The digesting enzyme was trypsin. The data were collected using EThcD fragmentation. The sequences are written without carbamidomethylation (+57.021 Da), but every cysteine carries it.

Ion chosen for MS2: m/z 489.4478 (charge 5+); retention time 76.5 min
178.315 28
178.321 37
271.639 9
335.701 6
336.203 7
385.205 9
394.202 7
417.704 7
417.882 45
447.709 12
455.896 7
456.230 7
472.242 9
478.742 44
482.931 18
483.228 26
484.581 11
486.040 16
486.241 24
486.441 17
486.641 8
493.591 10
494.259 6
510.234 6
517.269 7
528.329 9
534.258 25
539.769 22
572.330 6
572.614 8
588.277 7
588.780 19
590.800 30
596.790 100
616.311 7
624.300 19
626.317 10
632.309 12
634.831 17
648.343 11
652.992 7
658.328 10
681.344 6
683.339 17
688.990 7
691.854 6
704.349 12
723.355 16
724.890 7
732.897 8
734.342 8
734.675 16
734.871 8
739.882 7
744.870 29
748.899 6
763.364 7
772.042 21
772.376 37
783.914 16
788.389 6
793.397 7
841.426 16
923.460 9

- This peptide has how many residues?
  The peptide has 21 residues.

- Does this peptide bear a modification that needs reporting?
  Yes. The peptide carries the following: oxidation on M6.

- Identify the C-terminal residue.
  Lysine, K.

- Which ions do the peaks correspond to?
  y7++ (447.71); y8++ +A (483.23); y9++ +L (539.77); y10++ +N (596.79); y11++ +A (632.31); z4 (472.24); z6 +YQ (763.36); z10++ (588.78); z11++ +A (624.30); z13++ +QI (744.87); z14++ +S (788.39); z19+++ (734.34); b9++ (534.26); b10++ +I (590.80); b10+++ (394.20); b11++ +A (626.32); b11+++ (417.88); b12++ +N (683.34); b12+++ (455.90); b13++ +L (739.88); b13+++ (493.59); b14+++ +A (517.27); c4 (528.33); c8++ (478.74); c11++ +QIA (634.83); c12++ +N (691.85); c14++ +LA (783.91); c15++ +D (841.43); c17+++ +YQ (658.33); c20+++ +HGF (772.04); y10-NH3++ (588.28); b7-H2O++ (417.70); precursor-NH3^5 (486.04); b12+++ iso1 (456.23); precursor-NH3^5 iso1 (486.24); precursor-NH3^5 iso2 (486.44); precursor-NH3^5 iso3 (486.64); z19+++ iso1 (734.68); c20+++ iso1 (772.38)

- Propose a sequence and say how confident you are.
  LLHFHM[+15.9949]GSQIANLADYQHGFK
Reliability: 0.99

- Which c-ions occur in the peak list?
  c4, c8, c11, c12, c14, c15, c17 and c20.

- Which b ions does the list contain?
  b9, b10, b11, b12, b13 and b14.

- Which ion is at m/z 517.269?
  m/z 517.269 corresponds to b14+++, i.e. the first 14 residues (LLHFHMGSQIANLA), charge 3+.